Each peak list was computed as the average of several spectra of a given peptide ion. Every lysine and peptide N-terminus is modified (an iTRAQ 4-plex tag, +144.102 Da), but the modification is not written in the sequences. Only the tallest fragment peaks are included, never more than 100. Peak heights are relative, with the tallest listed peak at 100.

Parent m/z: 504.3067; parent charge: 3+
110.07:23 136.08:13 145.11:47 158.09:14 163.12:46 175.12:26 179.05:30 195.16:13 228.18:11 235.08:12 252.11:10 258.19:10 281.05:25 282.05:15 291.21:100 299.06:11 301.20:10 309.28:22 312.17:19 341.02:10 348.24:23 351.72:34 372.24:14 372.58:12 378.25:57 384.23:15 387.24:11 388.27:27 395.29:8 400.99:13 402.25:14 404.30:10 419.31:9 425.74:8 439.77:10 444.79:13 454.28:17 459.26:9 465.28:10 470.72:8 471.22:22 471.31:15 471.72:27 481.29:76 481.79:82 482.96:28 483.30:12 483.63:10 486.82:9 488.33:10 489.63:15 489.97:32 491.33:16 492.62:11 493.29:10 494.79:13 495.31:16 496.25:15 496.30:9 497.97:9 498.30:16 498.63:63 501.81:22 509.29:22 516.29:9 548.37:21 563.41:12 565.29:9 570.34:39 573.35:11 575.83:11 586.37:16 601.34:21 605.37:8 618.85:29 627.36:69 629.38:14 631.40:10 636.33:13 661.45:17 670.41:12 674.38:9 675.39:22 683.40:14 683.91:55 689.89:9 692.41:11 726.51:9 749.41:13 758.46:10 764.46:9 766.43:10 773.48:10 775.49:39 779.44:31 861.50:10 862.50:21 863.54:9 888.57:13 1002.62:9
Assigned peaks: 110.07 = immonium H, 145.11 = tag ion, 158.09 = y1-NH3+, 175.12 = y1+, 258.19 = b1+, 312.17 = b4++, 372.24 = b2+, 425.74 = b6++, 444.79 = y6++, 493.29 = y7-NH3++, 498.63 = precursor-NH3+++, 501.81 = y7++, 509.29 = b3+, 548.37 = y3+, 570.34 = y8++, 618.85 = y9-NH3++, 627.36 = y9++, 661.45 = y4+, 758.46 = y5-NH3+, 775.49 = y5+, 888.57 = y6+, 1002.62 = y7+
Hits:
1. INHNINITKR [very high]
Mods: only the fixed ones
Chemical formula: C60[13C]6H115N21[15N]2O17
Explained intensity: 27%
Order not fixed by the main ion series: T8-K9

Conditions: This one is from Plasmodium falciparum. Acquired with HCD fragmentation.